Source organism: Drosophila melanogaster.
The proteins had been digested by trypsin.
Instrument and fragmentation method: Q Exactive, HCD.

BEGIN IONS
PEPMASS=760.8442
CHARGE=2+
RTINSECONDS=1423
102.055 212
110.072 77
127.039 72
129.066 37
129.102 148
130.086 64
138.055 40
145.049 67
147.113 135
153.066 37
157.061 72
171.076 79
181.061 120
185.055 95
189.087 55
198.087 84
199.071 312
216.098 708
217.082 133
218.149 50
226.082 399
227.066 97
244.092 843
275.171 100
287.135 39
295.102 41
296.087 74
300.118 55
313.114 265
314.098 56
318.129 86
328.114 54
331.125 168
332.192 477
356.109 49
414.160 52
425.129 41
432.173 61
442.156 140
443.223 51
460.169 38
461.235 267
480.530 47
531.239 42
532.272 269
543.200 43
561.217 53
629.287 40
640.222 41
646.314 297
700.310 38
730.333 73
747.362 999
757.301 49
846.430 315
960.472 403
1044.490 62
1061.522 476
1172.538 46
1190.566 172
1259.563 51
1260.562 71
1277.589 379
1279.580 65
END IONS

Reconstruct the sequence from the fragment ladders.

The precursor appears at m/z 760.8442 with charge 2+; its neutral mass is 1519.674 Da.

y series, read from the C-terminus, starting from water plus a proton (19.018):
y1 147.113: +128.095 = K
y2 218.149: +71.036 = A
y3 275.171: +57.022 = G
y4 332.192: +57.021 = G
y5 461.235: +129.043 = E
y6 532.272: +71.037 = A
y7 646.314: +114.042 = N
y8 747.362: +101.048 = T
y9 846.430: +99.068 = V
y10 960.472: +114.042 = N
y11 1061.522: +101.050 = T
y12 1190.566: +129.044 = E
y13 1277.589: +87.023 = S
What remains between the final y ion and the whole peptide (MH+)? 243.09 = a gap that may be D + Q, or E + N, or G + W (this step gives no order)

From a start of one proton (1.007), the b ions read from the N-terminal end:
b2 244.092: +243.085 = a gap that may be D + Q, or E + N, or G + W (this step gives no order)
b3 331.125: +87.033 = S
b4 460.169: +129.044 = E
b5 561.217: +101.048 = T

So far the sequence reads {243.085}SETNVTNAEGGAK, with masses in place of the unread parts.

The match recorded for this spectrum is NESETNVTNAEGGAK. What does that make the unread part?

243.085 = NE (calculated 243.086)
Total: 1519.675 Da calculated, 1519.674 Da from the precursor.

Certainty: 99%
Fragment matches: 102.06 is immonium E; 129.07 is int(GA); 129.10 is y1-H2O; 130.09 is y1-NH3; 147.11 is y1; 189.09 is int(ES-CO); 199.07 is int(ES-H2O); 216.10 is a2; 217.08 is int(ES); 218.15 is y2; 226.08 is b2-H2O; 227.07 is b2-NH3; 244.09 is b2; 275.17 is y3; 287.14 is int(TNA); 300.12 is int(SET-H2O); 313.11 is b3-H2O; 314.10 is b3-NH3; 318.13 is int(SET); 331.13 is b3; 332.19 is y4; 432.17 is a4; 442.16 is b4-H2O; 443.22 is y5-H2O; 460.17 is b4; 461.24 is y5; 532.27 is y6; 543.20 is b5-H2O; 561.22 is b5; 629.29 is y7-NH3; 646.31 is y7; 730.33 is y8-NH3; 747.36 is y8; 757.30 is b7-NH3; 846.43 is y9; 960.47 is y10; 1044.49 is y11-NH3; 1061.52 is y11; 1190.57 is y12; 1260.56 is y13-NH3; 1277.59 is y13